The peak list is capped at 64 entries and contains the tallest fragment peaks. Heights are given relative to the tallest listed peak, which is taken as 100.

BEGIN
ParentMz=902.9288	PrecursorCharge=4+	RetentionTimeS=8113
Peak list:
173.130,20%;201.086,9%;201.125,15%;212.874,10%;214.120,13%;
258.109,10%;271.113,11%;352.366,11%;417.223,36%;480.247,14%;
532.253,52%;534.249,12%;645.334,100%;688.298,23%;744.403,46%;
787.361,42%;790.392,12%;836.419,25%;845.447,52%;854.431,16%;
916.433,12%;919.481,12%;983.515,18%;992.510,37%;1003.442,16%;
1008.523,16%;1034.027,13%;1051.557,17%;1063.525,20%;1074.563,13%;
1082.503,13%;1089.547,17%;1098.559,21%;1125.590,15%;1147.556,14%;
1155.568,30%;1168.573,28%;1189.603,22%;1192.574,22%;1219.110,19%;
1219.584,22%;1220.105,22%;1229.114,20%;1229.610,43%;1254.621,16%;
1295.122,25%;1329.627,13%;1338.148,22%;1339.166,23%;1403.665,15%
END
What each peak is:
internal-TV-CO	173.130
internal-AE	201.086
internal-TV	201.125
b3	214.120
internal-QE	258.109
y3	417.223
y4	532.253
y5	645.334
b8	688.298
y6	744.403
b9	787.361
y13-NH3++	790.392
y7	845.447
y14-NH3++	854.431
b10-H2O	916.433
y15++	919.481
y16++	983.515
y8	992.510
b11-H2O	1003.442
y17++	1034.027
y18-NH3++	1089.547
y19++	1155.568
y10	1192.574
y20-H2O++	1220.105
y20++	1229.114
y20++ iso1	1229.610
y22-NH3++	1329.627
y22++	1338.148
Assignment: AAAEGSSNVFSMFDQTQIQEFKEAFTVIDQNR
Conf.: 99%
Formula: C157H238N42O54S
Precursor mass error: -0.8 ppm
Bonds covered: 16 of 31
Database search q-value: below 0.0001
Stretches of unproven order: E4-N8, S11-M12, D14-Q15, I18-K22, E23-A24, Q30-R32

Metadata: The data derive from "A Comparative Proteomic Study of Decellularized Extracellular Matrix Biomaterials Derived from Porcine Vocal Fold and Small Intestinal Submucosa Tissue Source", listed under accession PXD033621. The sample was prepared from Sus scrofa. Sample conditions: material: vocal fold; treatment: decellularized. Protease for the digest: trypsin. Instrument | Orbitrap Fusion.